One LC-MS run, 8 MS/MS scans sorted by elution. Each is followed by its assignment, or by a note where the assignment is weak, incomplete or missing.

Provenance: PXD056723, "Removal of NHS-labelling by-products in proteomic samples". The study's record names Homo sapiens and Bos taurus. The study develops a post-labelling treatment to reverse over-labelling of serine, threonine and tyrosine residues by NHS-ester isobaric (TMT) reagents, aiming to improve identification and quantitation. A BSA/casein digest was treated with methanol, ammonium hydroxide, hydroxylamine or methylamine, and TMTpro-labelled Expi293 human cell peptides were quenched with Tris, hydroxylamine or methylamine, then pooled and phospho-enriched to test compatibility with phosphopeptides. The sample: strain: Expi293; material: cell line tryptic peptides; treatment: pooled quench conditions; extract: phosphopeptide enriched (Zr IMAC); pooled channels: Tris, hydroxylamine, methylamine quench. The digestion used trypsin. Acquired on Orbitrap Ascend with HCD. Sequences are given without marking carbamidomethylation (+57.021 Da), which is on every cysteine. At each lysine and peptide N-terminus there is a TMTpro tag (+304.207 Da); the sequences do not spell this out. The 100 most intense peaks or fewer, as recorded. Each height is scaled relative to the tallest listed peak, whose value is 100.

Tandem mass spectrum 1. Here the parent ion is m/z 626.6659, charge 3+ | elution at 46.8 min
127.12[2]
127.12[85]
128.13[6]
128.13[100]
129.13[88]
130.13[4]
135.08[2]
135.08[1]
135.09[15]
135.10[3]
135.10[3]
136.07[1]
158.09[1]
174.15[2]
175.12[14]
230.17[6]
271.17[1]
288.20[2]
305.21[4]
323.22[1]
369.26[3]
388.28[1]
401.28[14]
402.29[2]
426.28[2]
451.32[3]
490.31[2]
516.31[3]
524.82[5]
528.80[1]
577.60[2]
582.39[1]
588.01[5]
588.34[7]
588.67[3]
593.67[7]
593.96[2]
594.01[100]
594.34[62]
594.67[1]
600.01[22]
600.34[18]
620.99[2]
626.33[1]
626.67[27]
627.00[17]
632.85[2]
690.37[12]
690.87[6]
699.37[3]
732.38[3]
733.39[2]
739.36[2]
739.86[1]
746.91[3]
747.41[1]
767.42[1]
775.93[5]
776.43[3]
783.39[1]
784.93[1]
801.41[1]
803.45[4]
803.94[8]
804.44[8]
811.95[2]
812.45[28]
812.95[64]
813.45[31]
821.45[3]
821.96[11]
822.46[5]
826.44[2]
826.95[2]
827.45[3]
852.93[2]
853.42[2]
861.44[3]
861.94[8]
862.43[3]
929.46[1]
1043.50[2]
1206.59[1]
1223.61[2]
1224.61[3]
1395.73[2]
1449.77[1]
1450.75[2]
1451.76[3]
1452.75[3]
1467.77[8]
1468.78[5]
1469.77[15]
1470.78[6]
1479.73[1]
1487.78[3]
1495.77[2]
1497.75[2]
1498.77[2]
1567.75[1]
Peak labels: 175.12 = y1, 288.20 = y2, 401.28 = y3, 516.31 = y4, 732.38 = y6, 369.26 = b1++, 426.28 = b2++, 490.31 = b3++, 739.36 = b7++, 158.09 = y1-NH3, 271.17 = y2-NH3, 801.41 = y7-H3PO4, 929.46 = y8-H3PO4, 1043.50 = y9-H3PO4, 524.82 = b4-H3PO4++, 632.85 = b6-H3PO4++, 690.37 = b7-H3PO4++, 746.91 = b8-H3PO4++, 803.45 = b9-H3PO4++, 594.01 = precursor-H3PO4+++, 620.99 = precursor-NH3+++, 626.67 = precursor+++, 305.21 = whole tag, 127.12 = reporter, 127.12 = reporter, 128.13 = reporter, 128.13 = reporter, 129.13 = reporter, 130.13 = reporter, 402.29 = y3 13C, 594.34 = precursor-H3PO4+++ 13C, 594.67 = precursor-H3PO4+++ 13C2, 627.00 = precursor+++ 13C, 690.87 = b7-H3PO4++ 13C, 733.39 = y6 13C, 739.86 = b7++ 13C, 747.41 = b8-H3PO4++ 13C
Best hit: KNQS[Phospho]SEDILR
Match confidence: 0.99
Alternative assignments: none found
PTMs: phosphorylation on S4
Chemical formula: C64[13C]14H135N18[15N]4O28P
Error: -7.8 ppm
Precursor neutral mass: 1876.976 Da

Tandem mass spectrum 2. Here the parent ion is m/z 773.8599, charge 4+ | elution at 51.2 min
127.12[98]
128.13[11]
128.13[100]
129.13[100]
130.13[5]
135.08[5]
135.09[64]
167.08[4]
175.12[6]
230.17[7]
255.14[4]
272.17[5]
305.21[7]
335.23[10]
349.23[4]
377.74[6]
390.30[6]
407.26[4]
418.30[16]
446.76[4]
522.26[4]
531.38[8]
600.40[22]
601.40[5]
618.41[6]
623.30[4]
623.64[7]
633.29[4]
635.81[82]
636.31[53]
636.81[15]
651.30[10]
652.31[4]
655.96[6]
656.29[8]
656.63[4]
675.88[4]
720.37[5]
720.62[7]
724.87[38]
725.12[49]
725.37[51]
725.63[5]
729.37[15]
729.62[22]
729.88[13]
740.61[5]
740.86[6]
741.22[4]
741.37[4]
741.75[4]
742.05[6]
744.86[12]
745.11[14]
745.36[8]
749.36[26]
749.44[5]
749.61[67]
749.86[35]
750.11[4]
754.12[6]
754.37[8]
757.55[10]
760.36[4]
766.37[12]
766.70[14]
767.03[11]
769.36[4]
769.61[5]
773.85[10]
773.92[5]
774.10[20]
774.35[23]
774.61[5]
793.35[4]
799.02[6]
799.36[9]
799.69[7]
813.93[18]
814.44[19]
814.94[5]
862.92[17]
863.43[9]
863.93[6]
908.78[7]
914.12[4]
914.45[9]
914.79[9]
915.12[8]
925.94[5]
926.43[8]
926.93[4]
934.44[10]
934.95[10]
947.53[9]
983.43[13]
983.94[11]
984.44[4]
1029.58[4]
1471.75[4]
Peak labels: 175.12 = y1, 272.17 = y2, 522.26 = y4, 651.30 = y5, 635.81 = y11++, 983.43 = y17++, 655.96 = y17+++, 799.02 = y22+++, 418.30 = b1, 531.38 = b2, 255.14 = y2-NH3, 633.29 = y5-H2O, 934.44 = y17-H3PO4++, 600.40 = b3-H3PO4, 1029.58 = b8-H3PO4, 862.92 = b14-H3PO4++, 390.30 = a1, 769.36 = precursor-H2O++++, 769.61 = precursor-NH3++++, 305.21 = whole tag, 127.12 = reporter, 128.13 = reporter, 128.13 = reporter, 129.13 = reporter, 130.13 = reporter, 601.40 = b3-H3PO4 13C, 636.31 = y11++ 13C, 636.81 = y11++ 13C2, 652.31 = y5 13C, 656.29 = y17+++ 13C, 656.63 = y17+++ 13C2, 799.36 = y22+++ 13C, 799.69 = y22+++ 13C2, 863.43 = b14-H3PO4++ 13C, 863.93 = b14-H3PO4++ 13C2, 934.95 = y17-H3PO4++ 13C, 983.94 = y17++ 13C, 984.44 = y17++ 13C2
Best hit: IIS[Phospho]PGSSTPSSTRS[Phospho]PPPGRDESYPR
Match confidence: 0.65
Alternative assignments: IISPGS[Phospho]STPSSTRS[Phospho]PPPGRDESYPR (confidence 0.10)
Precursor neutral mass: 3091.410 Da

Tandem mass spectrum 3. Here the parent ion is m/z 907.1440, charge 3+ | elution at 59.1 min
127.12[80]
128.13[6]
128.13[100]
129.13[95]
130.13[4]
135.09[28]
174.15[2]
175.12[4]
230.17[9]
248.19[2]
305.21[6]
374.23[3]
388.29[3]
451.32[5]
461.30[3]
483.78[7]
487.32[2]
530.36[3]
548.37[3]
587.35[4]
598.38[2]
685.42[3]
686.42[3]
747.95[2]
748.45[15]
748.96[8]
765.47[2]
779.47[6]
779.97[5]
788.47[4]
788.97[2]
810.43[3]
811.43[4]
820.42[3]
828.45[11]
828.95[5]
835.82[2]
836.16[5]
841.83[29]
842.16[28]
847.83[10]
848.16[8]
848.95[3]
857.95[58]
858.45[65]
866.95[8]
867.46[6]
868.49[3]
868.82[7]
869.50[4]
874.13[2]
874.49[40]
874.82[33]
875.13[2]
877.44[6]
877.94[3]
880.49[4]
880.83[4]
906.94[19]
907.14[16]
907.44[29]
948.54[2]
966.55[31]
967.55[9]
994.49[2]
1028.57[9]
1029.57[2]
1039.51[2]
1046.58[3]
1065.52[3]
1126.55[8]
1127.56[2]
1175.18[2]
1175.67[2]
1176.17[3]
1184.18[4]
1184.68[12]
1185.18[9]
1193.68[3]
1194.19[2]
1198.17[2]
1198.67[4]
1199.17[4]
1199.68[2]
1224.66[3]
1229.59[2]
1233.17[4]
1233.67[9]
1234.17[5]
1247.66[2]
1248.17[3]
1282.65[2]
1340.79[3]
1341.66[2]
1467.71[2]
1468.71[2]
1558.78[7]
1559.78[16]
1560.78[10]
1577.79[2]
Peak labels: 451.32 = y1, 598.38 = y2, 685.42 = y3, 869.50 = y5, 966.55 = y6, 483.78 = y6++, 748.45 = y8++, 877.44 = b10++, 948.54 = y6-H2O, 587.35 = b3-H3PO4, 1039.51 = b7-H2O, 1126.55 = b8-H3PO4, 828.45 = b10-H3PO4++, 874.49 = precursor-H3PO4+++, 907.14 = precursor+++, 305.21 = whole tag, 127.12 = reporter, 128.13 = reporter, 128.13 = reporter, 129.13 = reporter, 130.13 = reporter, 748.96 = y8++ 13C, 828.95 = b10-H3PO4++ 13C, 874.82 = precursor-H3PO4+++ 13C, 877.94 = b10++ 13C, 967.55 = y6 13C, 1127.56 = b8-H3PO4 13C
Best hit: RGS[Phospho]VSSVS[Phospho]PKPPSSFK
Match confidence: 0.90
Alternative assignments: RGSVS[Phospho]SVS[Phospho]PKPPSSFK (confidence 0.05)
PTMs: phosphorylation on S3 and phosphorylation on S8
Chemical formula: C96[13C]21H196N24[15N]6O38P2
Error: -8.3 ppm
Precursor neutral mass: 2718.410 Da

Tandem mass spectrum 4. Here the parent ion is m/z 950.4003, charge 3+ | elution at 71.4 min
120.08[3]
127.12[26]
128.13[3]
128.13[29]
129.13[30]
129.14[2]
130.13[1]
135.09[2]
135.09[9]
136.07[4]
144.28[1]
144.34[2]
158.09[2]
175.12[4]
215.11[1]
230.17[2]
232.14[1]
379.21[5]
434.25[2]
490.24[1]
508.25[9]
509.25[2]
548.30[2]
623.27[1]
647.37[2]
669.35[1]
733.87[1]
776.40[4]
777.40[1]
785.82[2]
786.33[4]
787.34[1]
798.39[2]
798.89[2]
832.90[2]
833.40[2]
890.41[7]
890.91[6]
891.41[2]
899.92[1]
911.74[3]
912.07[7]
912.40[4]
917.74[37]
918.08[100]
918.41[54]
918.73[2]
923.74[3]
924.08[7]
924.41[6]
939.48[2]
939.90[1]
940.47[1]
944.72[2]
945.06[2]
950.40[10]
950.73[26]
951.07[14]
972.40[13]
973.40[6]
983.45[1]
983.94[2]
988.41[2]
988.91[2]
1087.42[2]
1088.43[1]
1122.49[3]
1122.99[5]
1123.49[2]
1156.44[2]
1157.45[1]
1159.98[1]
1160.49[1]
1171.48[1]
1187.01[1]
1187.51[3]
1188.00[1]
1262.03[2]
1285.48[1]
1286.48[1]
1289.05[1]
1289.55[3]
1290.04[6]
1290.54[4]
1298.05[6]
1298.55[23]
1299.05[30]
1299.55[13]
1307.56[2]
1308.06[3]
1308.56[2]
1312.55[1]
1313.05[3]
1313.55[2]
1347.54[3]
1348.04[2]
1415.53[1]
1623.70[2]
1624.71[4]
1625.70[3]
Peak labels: 175.12 = y1, 232.14 = y2, 379.21 = y3, 508.25 = y4, 623.27 = y5, 786.33 = y6, 972.40 = y8, 1087.42 = y9, 434.25 = b1, 548.30 = b2, 647.37 = b3, 776.40 = b4, 669.35 = b8++, 733.87 = b9++, 798.39 = b10++, 1171.48 = b16++, 158.09 = y1-NH3, 215.11 = y2-NH3, 490.24 = y4-H2O, 1156.44 = y10-H3PO4, 1285.48 = y11-H3PO4, 785.82 = y13-H3PO4++, 988.41 = y16-H3PO4++, 832.90 = b11-H3PO4++, 890.41 = b12-H3PO4++, 983.45 = b14-H3PO4++, 1122.49 = b16-H3PO4++, 1187.01 = b17-H3PO4++, 1289.05 = b19-H3PO4++, 917.74 = precursor-H3PO4+++, 944.72 = precursor-NH3+++, 950.40 = precursor+++, 120.08 = F immonium, 136.07 = Y immonium, 127.12 = reporter, 128.13 = reporter, 128.13 = reporter, 129.13 = reporter, 129.14 = reporter, 130.13 = reporter, 509.25 = y4 13C, 777.40 = b4 13C, 787.34 = y6 13C, 798.89 = b10++ 13C, 833.40 = b11-H3PO4++ 13C, 890.91 = b12-H3PO4++ 13C, 891.41 = b12-H3PO4++ 13C2, 918.08 = precursor-H3PO4+++ 13C, 918.41 = precursor-H3PO4+++ 13C2, 945.06 = precursor-NH3+++ 13C, 950.73 = precursor+++ 13C, 951.07 = precursor+++ 13C2, 973.40 = y8 13C, 983.94 = b14-H3PO4++ 13C, 988.91 = y16-H3PO4++ 13C, 1088.43 = y9 13C, 1122.99 = b16-H3PO4++ 13C, 1123.49 = b16-H3PO4++ 13C2, 1157.45 = y10-H3PO4 13C, 1187.51 = b17-H3PO4++ 13C, 1286.48 = y11-H3PO4 13C, 1289.55 = b19-H3PO4++ 13C, 1290.04 = b19-H3PO4++ 13C2, 1290.54 = b19-H3PO4++ 13C3
Best hit: ENVEYIEREES[Phospho]DGEYDEFGR
Match confidence: 0.99
Alternative assignments: none found
PTMs: phosphorylation on S11
Chemical formula: C112[13C]7H175N28[15N]2O49P
Error: -8.7 ppm
Precursor neutral mass: 2848.179 Da

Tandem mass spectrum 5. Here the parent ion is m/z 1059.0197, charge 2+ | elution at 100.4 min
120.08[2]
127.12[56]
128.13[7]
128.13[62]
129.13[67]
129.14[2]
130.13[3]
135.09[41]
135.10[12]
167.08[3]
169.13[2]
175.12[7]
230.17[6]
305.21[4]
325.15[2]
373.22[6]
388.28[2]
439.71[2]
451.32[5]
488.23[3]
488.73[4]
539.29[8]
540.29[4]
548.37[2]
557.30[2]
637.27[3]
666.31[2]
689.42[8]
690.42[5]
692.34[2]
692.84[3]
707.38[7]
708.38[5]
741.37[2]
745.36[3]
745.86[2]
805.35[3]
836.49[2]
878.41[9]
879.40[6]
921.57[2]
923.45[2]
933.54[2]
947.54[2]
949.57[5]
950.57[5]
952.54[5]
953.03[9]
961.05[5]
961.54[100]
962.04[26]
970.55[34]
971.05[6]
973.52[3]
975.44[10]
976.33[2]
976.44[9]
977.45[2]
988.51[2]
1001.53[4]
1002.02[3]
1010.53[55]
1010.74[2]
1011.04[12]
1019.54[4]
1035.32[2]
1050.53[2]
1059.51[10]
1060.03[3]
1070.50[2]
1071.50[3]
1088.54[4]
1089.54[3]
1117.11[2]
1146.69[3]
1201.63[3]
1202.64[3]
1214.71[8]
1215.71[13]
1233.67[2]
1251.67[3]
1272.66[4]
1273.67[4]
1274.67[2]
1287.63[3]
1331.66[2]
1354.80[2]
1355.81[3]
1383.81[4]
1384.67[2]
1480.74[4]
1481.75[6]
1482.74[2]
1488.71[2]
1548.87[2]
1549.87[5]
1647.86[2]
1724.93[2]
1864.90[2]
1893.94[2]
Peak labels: 175.12 = y1, 373.22 = y3, 637.27 = y5, 805.35 = y7, 689.42 = b3, 836.49 = b4, 949.57 = b5, 539.29 = y5-H3PO4, 707.38 = y7-H3PO4, 1070.50 = y10-H3PO4, 1214.71 = b8-H3PO4, 921.57 = a5, 120.08 = F immonium, 305.21 = whole tag, 127.12 = reporter, 128.13 = reporter, 128.13 = reporter, 129.13 = reporter, 129.14 = reporter, 130.13 = reporter, 540.29 = y5-H3PO4 13C, 690.42 = b3 13C, 708.38 = y7-H3PO4 13C, 950.57 = b5 13C, 1071.50 = y10-H3PO4 13C
Best hit: RIDFIPVS[Phospho]PAPS[Phospho]PTR
Match confidence: 0.90
Alternative assignments: none found
PTMs: phosphorylation on S8 and phosphorylation on S12
Chemical formula: C83[13C]7H148N22[15N]2O30P2
Error: -9.2 ppm
Precursor neutral mass: 2116.025 Da

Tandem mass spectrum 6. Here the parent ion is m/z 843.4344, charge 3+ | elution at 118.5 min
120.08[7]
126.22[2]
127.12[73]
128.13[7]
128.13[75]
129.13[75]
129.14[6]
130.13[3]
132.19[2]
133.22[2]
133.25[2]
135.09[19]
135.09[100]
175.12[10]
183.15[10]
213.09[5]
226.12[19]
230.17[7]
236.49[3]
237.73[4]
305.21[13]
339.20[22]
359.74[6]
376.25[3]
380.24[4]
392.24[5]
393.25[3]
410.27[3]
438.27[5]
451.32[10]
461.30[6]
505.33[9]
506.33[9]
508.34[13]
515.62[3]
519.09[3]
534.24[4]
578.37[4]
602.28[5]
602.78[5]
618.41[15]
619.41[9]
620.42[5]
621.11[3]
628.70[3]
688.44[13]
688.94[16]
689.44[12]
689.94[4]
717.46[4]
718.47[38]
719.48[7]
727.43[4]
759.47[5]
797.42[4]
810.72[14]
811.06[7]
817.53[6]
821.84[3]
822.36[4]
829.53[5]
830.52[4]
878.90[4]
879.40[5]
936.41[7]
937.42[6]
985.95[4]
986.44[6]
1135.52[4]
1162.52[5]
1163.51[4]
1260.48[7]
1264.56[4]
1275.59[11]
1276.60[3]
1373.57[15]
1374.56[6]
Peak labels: 451.32 = y1, 508.34 = y2, 718.47 = y4, 359.74 = y4++, 817.53 = y5, 578.37 = y8++, 376.25 = b1, 1260.48 = b8, 1373.57 = b9, 1162.52 = b8-H3PO4, 1275.59 = b9-H3PO4, 339.20 = internal IPQ, 438.27 = internal PQLV, 305.21 = whole tag, 127.12 = reporter, 128.13 = reporter, 128.13 = reporter, 129.13 = reporter, 129.14 = reporter, 130.13 = reporter, 719.48 = y4 13C
Best hit: ATNES[Phospho]EDEIPQLVPIGK
Match confidence: 0.75
Alternative assignments: AT[Phospho]NESEDEIPQLVPIGK (confidence 0.15)
Precursor neutral mass: 2527.281 Da

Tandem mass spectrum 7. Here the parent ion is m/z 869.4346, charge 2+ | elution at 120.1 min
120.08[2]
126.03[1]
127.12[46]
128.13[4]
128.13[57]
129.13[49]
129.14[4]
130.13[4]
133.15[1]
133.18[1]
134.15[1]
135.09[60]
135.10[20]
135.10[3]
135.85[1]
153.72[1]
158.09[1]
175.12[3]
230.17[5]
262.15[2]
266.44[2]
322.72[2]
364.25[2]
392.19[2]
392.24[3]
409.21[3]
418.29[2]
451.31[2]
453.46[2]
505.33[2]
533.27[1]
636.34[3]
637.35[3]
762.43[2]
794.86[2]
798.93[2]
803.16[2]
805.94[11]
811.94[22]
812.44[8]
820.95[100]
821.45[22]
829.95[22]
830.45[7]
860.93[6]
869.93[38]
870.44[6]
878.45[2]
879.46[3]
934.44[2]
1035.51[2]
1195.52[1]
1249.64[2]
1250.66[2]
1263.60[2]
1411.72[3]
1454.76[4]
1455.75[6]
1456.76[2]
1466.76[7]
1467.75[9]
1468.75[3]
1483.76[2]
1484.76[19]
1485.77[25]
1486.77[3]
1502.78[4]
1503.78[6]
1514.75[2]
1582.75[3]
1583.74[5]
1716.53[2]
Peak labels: 175.12 = y1, 262.15 = y2, 409.21 = y3, 636.34 = y5, 878.45 = y7, 392.24 = b1, 505.33 = b2, 158.09 = y1-NH3, 392.19 = y3-NH3, 762.43 = b5-H3PO4, 364.25 = a1, 120.08 = F immonium, 127.12 = reporter, 128.13 = reporter, 128.13 = reporter, 129.13 = reporter, 129.14 = reporter, 130.13 = reporter, 133.15 = reporter, 134.15 = reporter
Best hit: SLTS[Phospho]SLENIFSR
Match confidence: 0.35
Alternative assignments: SLTSS[Phospho]LENIFSR (confidence 0.30); SLT[Phospho]SSLENIFSR (confidence 0.20)
Precursor neutral mass: 1736.855 Da

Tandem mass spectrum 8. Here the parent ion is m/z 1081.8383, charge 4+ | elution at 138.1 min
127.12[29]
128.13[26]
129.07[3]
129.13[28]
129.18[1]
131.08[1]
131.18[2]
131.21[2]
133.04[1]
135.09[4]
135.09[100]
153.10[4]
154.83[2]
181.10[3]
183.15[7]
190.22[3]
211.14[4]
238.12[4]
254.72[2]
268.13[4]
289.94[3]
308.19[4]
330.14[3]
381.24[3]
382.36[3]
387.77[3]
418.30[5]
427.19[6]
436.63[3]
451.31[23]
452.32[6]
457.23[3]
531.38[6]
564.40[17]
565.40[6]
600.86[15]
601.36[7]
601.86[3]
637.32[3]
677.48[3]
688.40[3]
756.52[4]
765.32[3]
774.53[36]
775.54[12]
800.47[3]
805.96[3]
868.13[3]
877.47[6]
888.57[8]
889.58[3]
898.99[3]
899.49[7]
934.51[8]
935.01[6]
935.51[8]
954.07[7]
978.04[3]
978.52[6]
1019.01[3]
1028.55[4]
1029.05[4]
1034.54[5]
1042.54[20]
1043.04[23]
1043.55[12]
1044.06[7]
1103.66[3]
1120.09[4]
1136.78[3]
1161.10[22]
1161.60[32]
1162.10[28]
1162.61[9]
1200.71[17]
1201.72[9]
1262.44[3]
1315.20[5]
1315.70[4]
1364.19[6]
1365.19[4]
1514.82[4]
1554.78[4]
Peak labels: 451.31 = y1, 564.40 = y2, 677.48 = y3, 774.53 = y4, 387.77 = y4++, 888.57 = y5, 1103.66 = y7, 1200.71 = y8, 600.86 = y8++, 418.30 = b1, 531.38 = b2, 805.96 = b11++, 898.99 = b12++, 934.51 = b13++, 1042.54 = b15++, 756.52 = y4-H2O, 1161.10 = b18-H3PO4++, 183.15 = internal PL-CO, 211.14 = internal PL, 308.19 = internal PPL, 330.14 = internal SQN, 427.19 = internal PSQN, 637.32 = internal PSQNPI, 127.12 = reporter, 128.13 = reporter, 129.13 = reporter, 452.32 = y1 13C, 565.40 = y2 13C, 601.36 = y8++ 13C, 601.86 = y8++ 13C2, 775.54 = y4 13C, 889.58 = y5 13C, 899.49 = b12++ 13C, 935.01 = b13++ 13C, 935.51 = b13++ 13C2, 1043.04 = b15++ 13C, 1043.55 = b15++ 13C2, 1044.06 = b15++ 13C3, 1161.60 = b18-H3PO4++ 13C, 1162.10 = b18-H3PO4++ 13C2, 1162.61 = b18-H3PO4++ 13C3, 1201.72 = y8 13C
Best hit: LIHTLDDRTQLWASEPGT[Phospho]PPLPTSLPSQNPILK
Match confidence: 0.80
Alternative assignments: LIHTLDDRTQLWASEPGTPPLPTS[Phospho]LPSQNPILK (confidence 0.05)
Precursor neutral mass: 4323.324 Da